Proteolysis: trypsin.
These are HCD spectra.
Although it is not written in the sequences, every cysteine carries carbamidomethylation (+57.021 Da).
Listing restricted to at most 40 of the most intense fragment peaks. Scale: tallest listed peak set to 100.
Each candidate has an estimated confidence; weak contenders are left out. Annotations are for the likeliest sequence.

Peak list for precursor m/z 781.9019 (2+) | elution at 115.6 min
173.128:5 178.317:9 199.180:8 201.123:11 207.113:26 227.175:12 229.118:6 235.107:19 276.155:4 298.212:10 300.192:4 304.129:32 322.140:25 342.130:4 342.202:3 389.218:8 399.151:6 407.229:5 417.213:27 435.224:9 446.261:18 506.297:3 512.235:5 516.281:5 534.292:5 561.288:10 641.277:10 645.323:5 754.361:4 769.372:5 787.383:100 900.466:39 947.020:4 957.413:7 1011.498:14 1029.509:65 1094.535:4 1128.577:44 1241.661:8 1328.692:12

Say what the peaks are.
y2 276.155; y4 446.261; y5 561.288; y7 787.383; y8 900.466; y9 1029.509; y10 1128.577; y11 1241.661; y12 1328.692; b2 235.107; b3 322.140; b4 435.224; b5 534.292; y7-H2O 769.372; y9-H2O 1011.498; b3-H2O 304.129; b4-H2O 417.213; b5-H2O 516.281; b6-H2O 645.323; a2 207.113; a4 407.229; a5 506.297; internal SL-CO 173.128; internal SL 201.123; internal VE 229.118; internal SLV 300.192; internal PED 342.130; internal LVE 342.202; internal PEDG 399.151; internal PEDGL 512.235; internal PEDGLE 641.277

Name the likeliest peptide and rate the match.
SFSLVELPEDGLEK (prob. 99%)

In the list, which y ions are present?
y2, y4, y5, y7, y8, y9, y10, y11 and y12.

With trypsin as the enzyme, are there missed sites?
None were missed.